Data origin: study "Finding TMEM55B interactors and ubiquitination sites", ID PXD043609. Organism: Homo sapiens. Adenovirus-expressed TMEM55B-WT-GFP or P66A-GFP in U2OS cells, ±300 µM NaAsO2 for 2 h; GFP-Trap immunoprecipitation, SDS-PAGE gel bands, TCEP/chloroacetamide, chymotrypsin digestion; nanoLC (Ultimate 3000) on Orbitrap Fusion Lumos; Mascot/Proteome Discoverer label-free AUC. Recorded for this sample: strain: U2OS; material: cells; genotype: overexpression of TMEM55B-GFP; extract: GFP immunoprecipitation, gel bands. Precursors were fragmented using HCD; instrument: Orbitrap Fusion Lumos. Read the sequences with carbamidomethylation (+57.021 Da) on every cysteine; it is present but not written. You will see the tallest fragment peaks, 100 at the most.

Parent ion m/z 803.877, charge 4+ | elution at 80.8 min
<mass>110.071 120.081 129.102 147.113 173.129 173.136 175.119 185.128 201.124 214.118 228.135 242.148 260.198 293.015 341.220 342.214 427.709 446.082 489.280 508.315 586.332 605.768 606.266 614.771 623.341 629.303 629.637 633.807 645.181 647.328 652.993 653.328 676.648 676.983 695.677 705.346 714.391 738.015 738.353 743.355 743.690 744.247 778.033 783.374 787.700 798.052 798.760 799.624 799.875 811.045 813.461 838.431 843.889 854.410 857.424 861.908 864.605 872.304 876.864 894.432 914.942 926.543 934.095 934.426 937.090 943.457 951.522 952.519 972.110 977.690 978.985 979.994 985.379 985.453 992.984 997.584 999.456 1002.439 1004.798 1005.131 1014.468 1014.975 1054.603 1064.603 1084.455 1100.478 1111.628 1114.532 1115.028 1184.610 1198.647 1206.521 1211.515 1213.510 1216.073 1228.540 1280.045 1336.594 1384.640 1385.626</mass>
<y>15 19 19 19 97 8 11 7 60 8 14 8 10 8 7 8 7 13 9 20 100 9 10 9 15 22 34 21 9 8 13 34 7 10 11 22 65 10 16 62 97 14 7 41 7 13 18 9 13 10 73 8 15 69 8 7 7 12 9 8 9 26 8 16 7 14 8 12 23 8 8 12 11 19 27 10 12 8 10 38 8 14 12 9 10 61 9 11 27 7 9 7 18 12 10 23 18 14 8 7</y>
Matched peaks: 147.113: y_1, 260.198: y_2, 508.315: y_4, 623.341: y_5, 783.374: y_6, 854.410: y_7, 427.709: y_7(2+), 985.453: y_8, 1100.478: y_9, 1228.540: y_10, 614.771: y_10(2+), 1384.640: y_12, 1002.439: y_17(2+), 1004.798: y_25(3+), 201.124: b_2, 857.424: b_14(2+), 914.942: b_15(2+), 943.457: b_16(2+), 629.303: b_16(3+), 992.984: b_17(2+), 1114.532: b_19(2+), 743.355: b_19(3+), 129.102: y_1-H2O, 1211.515: y_10-NH3, 605.768: y_10-H2O(2+), 606.266: y_10-NH3(2+), 173.129: a_2, 799.624: precursor-NH3(4+), 342.214: int(VNK), 110.071: imm(H), 120.081: imm(F), 629.637: b_16(3+)+i, 743.690: b_19(3+)+i, 799.875: precursor-NH3(4+)+i, 1115.028: b_19(2+)+i
Peptide: TVVNKLFEFMHETHDGVQDMACDTFIK
Estimated probability: 99%
Mods: only the fixed ones
Molecular formula: C141H214N36O44S3
Bond coverage: 14 of 26
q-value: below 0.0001
From protein: Exportin-1 (XPO1, O14980)
Precursor neutral mass: 3211.479 Da